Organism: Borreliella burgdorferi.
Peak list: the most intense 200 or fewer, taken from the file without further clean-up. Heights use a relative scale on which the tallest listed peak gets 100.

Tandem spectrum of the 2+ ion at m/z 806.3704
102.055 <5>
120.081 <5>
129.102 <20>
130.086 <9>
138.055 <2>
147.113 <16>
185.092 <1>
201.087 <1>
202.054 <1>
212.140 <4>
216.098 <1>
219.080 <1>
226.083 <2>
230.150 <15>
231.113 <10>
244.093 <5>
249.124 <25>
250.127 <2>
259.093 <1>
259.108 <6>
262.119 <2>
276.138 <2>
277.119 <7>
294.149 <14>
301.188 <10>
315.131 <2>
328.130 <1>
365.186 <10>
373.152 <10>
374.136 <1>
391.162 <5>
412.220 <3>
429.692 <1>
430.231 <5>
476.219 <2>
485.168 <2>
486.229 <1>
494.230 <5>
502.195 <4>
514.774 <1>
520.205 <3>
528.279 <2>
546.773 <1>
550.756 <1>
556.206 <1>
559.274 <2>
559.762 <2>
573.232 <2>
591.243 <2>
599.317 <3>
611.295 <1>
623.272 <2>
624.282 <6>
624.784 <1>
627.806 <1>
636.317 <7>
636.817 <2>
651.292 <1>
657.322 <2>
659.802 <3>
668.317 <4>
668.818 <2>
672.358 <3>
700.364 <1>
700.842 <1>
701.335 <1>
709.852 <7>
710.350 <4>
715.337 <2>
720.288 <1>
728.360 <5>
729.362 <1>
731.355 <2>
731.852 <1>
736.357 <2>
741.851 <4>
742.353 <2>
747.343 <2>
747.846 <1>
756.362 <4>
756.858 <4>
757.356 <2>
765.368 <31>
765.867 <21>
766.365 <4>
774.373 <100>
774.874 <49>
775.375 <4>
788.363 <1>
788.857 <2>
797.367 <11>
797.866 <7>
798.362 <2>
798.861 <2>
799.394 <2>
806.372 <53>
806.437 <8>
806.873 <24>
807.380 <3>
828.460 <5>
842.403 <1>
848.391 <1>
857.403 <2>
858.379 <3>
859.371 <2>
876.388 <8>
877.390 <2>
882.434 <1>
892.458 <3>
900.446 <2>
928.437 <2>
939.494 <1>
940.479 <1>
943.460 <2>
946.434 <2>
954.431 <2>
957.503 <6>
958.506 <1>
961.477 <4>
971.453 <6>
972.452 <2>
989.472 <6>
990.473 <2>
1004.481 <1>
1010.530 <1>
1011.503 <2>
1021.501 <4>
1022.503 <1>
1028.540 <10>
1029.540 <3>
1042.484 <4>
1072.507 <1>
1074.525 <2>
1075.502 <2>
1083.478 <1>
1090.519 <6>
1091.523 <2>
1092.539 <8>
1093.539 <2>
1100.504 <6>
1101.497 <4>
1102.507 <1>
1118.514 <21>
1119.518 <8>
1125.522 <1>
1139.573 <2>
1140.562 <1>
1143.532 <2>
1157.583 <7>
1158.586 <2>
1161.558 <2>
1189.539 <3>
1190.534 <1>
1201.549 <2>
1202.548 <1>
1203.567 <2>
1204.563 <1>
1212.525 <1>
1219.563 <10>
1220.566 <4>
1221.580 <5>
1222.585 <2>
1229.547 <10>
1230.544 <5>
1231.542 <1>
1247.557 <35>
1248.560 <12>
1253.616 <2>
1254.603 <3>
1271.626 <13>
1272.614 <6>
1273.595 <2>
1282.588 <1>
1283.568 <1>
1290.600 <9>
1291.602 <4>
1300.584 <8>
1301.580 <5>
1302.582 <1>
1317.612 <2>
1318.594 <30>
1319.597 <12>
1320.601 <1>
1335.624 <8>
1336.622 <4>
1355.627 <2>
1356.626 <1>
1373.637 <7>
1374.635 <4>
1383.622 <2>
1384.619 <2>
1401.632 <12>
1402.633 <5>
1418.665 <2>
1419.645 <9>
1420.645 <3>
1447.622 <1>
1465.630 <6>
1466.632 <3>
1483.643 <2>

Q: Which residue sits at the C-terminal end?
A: It is lysine (K).

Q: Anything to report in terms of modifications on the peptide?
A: Yes: oxidation on M12.

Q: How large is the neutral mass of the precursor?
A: The value is 1610.726 Da, the product of (m/z − 1.00728) and 2.

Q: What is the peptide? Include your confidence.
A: EFNEAERLEEAM[Oxidation]K (99%)

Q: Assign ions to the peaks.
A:
* 147.11 = y1
* 294.15 = y2
* 365.19 = y3
* 494.23 = y4
* 623.27 = y5
* 736.36 = y6
* 892.46 = y7
* 1021.50 = y8
* 1092.54 = y9
* 546.77 = y9²⁺
* 1221.58 = y10
* 611.30 = y10²⁺
* 1335.62 = y11
* 668.32 = y11²⁺
* 741.85 = y12²⁺
* 277.12 = b2
* 391.16 = b3
* 520.21 = b4
* 591.24 = b5
* 720.29 = b6
* 876.39 = b7
* 989.47 = b8
* 1118.51 = b9
* 559.76 = b9²⁺
* 1247.56 = b10
* 624.28 = b10²⁺
* 1318.59 = b11
* 659.80 = b11²⁺
* 1465.63 = b12
* 129.10 = y1-H2O
* 130.09 = y1-NH3
* 230.15 = y2-CH4SO
* 276.14 = y2-H2O
* 301.19 = y3-CH4SO
* 430.23 = y4-CH4SO
* 476.22 = y4-H2O
* 559.27 = y5-CH4SO
* 672.36 = y6-CH4SO
* 828.46 = y7-CH4SO
* 957.50 = y8-CH4SO
* 1004.48 = y8-NH3
* 1028.54 = y9-CH4SO
* 1074.53 = y9-H2O
* 1075.50 = y9-NH3
* 514.77 = y9-CH4SO²⁺
* 1157.58 = y10-CH4SO
* 1203.57 = y10-H2O
* 1271.63 = y11-CH4SO
* 1317.61 = y11-H2O
* 636.32 = y11-CH4SO²⁺
* 709.85 = y12-CH4SO²⁺
* 259.11 = b2-H2O
* 373.15 = b3-H2O
* 374.14 = b3-NH3
* 502.20 = b4-H2O
* 573.23 = b5-H2O
* 858.38 = b7-H2O
* 429.69 = b7-H2O²⁺
* 971.45 = b8-H2O
* 486.23 = b8-H2O²⁺
* 1100.50 = b9-H2O
* 550.76 = b9-H2O²⁺
* 1229.55 = b10-H2O
* 1300.58 = b11-H2O
* 651.29 = b11-NH3²⁺
* 1401.63 = b12-CH4SO
* 1447.62 = b12-H2O
* 102.06 = a1
* 249.12 = a2
* 848.39 = a7
* 961.48 = a8
* 1090.52 = a9
* 1219.56 = a10
* 1290.60 = a11
* 774.37 = p-CH4SO²⁺
* 797.37 = p-H2O²⁺
* 806.37 = p²⁺
* 201.09 = internal-EA
* 216.10 = internal-NE-CO
* 219.08 = internal-AM[Oxidation]
* 226.08 = internal-NE-H2O
* 244.09 = internal-NE
* 259.09 = internal-EE
* 262.12 = internal-FN
* 315.13 = internal-NEA
* 528.28 = internal-ERLE
* 120.08 = imm(F)
* 250.13 = a2 M+1
* 624.78 = b10²⁺ M+1
* 636.82 = y11-CH4SO²⁺ M+1
* 668.82 = y11²⁺ M+1
* 710.35 = y12-CH4SO²⁺ M+1
* 742.35 = y12²⁺ M+1
* 774.87 = p-CH4SO²⁺ M+1
* 775.38 = p-CH4SO²⁺ M+2
* 797.87 = p-H2O²⁺ M+1
* 798.36 = p-H2O²⁺ M+2
* 798.86 = p-H2O²⁺ M+3
* 806.87 = p²⁺ M+1
* 807.38 = p²⁺ M+2
* 859.37 = b7-H2O M+1
* 877.39 = b7 M+1
* 958.51 = y8-CH4SO M+1
* 972.45 = b8-H2O M+1
* 990.47 = b8 M+1
* 1022.50 = y8 M+1
* 1029.54 = y9-CH4SO M+1
* 1091.52 = a9 M+1
* 1093.54 = y9 M+1
* 1101.50 = b9-H2O M+1
* 1102.51 = b9-H2O M+2
* 1119.52 = b9 M+1
* 1158.59 = y10-CH4SO M+1
* 1204.56 = y10-H2O M+1
* 1220.57 = a10 M+1
* 1222.59 = y10 M+1
* 1230.54 = b10-H2O M+1
* 1231.54 = b10-H2O M+2
* 1248.56 = b10 M+1
* 1272.61 = y11-CH4SO M+1
* 1291.60 = a11 M+1
* 1301.58 = b11-H2O M+1
* 1302.58 = b11-H2O M+2
* 1319.60 = b11 M+1
* 1320.60 = b11 M+2
* 1336.62 = y11 M+1
* 1402.63 = b12-CH4SO M+1
* 1466.63 = b12 M+1

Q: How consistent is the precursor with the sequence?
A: The mass error is +1.0 ppm, as the calculated m/z is 806.3696.